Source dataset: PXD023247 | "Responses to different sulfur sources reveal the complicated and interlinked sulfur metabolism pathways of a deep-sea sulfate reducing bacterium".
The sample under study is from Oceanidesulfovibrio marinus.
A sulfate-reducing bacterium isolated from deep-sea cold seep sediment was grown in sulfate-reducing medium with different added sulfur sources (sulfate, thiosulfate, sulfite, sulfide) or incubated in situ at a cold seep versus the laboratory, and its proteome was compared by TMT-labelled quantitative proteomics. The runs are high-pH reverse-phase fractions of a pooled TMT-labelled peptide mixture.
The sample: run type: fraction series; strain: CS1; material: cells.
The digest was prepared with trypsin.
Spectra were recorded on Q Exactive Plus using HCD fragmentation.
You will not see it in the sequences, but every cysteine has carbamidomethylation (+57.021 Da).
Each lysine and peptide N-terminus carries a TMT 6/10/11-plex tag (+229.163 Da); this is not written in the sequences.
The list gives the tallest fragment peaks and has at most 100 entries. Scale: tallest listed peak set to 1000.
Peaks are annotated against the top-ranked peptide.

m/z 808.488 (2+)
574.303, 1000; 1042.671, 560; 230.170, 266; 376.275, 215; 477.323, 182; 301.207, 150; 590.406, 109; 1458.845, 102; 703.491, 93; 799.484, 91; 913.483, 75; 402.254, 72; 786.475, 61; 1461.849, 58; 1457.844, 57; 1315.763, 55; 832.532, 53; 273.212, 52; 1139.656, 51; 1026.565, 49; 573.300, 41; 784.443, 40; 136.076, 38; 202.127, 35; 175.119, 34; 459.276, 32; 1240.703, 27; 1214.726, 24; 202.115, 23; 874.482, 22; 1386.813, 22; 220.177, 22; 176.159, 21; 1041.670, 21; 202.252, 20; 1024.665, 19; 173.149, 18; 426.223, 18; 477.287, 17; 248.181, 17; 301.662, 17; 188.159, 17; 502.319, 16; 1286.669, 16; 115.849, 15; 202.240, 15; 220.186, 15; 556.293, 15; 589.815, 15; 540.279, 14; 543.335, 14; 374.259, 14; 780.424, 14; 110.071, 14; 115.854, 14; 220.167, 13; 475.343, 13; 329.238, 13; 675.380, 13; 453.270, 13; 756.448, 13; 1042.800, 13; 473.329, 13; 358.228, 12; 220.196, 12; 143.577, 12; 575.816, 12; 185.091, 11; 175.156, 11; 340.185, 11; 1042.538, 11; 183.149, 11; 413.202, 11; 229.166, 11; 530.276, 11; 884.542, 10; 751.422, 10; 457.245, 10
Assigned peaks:
- y1 +K, 376.275
- y2 +T, 477.323
- y3 +L, 590.406
- y4 +L, 703.491
- y5 +E, 832.532
- y7 +PI, 1042.671
- y9 +GD, 1214.726
- y10 +T, 1315.763
- b1 +A, 301.207
- b2 +T, 402.254
- b3 +G, 459.276
- b4 +D, 574.303
- b6 +PI, 784.443
- b7 +E, 913.483
- b8 +L, 1026.565
- b9 +L, 1139.656
- b10 +T, 1240.703
- y7-H2O, 1024.665
- b4-H2O, 556.293
- a1, 273.212
- a2, 374.259
- a6, 756.448
- precursor-H2O^2+, 799.484
- internal PIE, 340.185
- internal PIEL, 453.270
- cleaved tag, 230.170
Peptide: ATGDPIELLTK
Confidence: firm, 99%
Runners-up: none found
Modified residues: only the fixed ones
Formula: C67[13C]8H128N14[15N]2O22
Monoisotopic mass: 1614.9598 Da
Intensity explained: 75%
Bond coverage: 9 of 10
Species: Oceanidesulfovibrio marinus
Observed mass: 1614.961 Da
Residues whose order the peaks leave open: P5-I6